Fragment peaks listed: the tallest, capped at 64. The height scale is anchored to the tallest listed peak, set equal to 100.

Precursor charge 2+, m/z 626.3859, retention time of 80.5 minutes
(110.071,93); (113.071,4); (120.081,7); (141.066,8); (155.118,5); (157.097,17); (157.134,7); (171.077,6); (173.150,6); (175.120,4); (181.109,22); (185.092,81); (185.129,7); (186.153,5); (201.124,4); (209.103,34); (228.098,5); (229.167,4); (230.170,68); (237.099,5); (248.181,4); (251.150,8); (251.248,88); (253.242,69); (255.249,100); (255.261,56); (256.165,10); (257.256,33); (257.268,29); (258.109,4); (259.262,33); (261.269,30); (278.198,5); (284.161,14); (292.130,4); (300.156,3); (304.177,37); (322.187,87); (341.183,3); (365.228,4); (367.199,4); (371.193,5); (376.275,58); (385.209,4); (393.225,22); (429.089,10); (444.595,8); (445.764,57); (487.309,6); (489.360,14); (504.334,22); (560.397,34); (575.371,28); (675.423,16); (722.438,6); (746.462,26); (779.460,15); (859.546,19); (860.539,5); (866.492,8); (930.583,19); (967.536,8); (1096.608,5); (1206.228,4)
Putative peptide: ALHALADALK[TMT6plex]
Conf.: 0.99
Modified residues: a TMT 6/10/11-plex tag on K10 | Elemental formula: C54[13C]4H99N14[15N]O15 | Backbone bonds with an ion: 8 of 9 | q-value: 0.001 | Source protein: Alanine--glyoxylate aminotransferase (A0A3Q2FHK7) | Organism: Cyprinodon variegatus | Measured neutral mass: 1250.757 Da | Order not fixed by the main ion series: A1-L2
Peak annotations:
376.275	y1 +K[TMT6plex]
489.360	y2 +L
560.397	y3 +A
675.423	y4 +D
746.462	y5 +A
859.546	y6 +L
930.583	y7 +A
185.129	b2 +AL
322.187	b3 +H
393.225	b4 +A
304.177	b3-H2O
157.134	a2
365.228	a4
256.165	internal ALA
258.109	internal ADA
300.156	internal LAD
371.193	internal ALAD
110.071	H immonium
230.170	intact tag

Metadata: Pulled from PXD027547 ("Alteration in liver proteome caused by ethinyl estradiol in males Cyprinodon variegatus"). The sample is from Cyprinodon variegatus. The digestion used trypsin. Data were collected on LTQ Orbitrap Elite.